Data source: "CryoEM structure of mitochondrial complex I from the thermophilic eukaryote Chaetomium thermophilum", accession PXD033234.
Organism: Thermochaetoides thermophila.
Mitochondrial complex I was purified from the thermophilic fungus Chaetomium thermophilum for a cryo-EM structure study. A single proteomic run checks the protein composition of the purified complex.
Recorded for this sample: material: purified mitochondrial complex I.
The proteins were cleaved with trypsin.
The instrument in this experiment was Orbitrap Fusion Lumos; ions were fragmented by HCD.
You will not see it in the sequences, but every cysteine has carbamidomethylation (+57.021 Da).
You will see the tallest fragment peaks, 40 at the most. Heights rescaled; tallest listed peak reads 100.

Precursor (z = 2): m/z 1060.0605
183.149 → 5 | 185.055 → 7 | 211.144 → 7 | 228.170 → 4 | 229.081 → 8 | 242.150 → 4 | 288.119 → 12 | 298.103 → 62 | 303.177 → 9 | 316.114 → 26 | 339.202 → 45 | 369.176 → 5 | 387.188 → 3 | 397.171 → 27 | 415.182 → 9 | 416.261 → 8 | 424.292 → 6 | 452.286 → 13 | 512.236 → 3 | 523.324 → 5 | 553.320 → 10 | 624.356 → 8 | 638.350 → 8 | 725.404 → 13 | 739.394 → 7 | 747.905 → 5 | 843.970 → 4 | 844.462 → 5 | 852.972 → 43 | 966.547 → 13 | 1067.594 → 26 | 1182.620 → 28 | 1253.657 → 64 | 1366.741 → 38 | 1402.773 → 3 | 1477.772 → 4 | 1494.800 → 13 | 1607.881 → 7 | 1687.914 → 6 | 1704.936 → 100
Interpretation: [Acetyl]-ADSVPLQIADTIQTAHIQR (confident)
PTMs: acetylation on the N-terminus
Formula: C91H151N27O31
Precursor mass error: -0.2 ppm
Matched intensity: 96%
Backbone bonds with an ion: 15 of 18
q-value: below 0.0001
Protein: DUF1770 domain-containing protein (CTHT_0023070, G0S4P6)
Residues: 2-20
Precursor neutral mass: 2118.106 Da
Order not fixed by the main ion series: A1-D2, I12-Q13, Q18-R19
Fragment annotation: 183.149 [int PL-28], 211.144 [int PL], 229.081 [b2], 242.150 [int LQ], 288.119 [a3], 298.103 [b3-18], 303.177 [y2], 316.114 [b3], 339.202 [int PLQ], 387.188 [a4], 397.171 [b4-18], 415.182 [b4], 416.261 [y3], 452.286 [int PLQI], 512.236 [b5], 523.324 [int PLQIA], 553.320 [y4], 624.356 [y5], 638.350 [int PLQIAD], 725.404 [y6], 739.394 [y13-17^2], 747.905 [y13^2], 843.970 [y15-18^2], 844.462 [y15-17^2], 852.972 [y15^2], 966.547 [y8], 1067.594 [y9], 1182.620 [y10], 1253.657 [y11], 1366.741 [y12], 1494.800 [y13], 1607.881 [y14], 1687.914 [y15-17], 1704.936 [y15]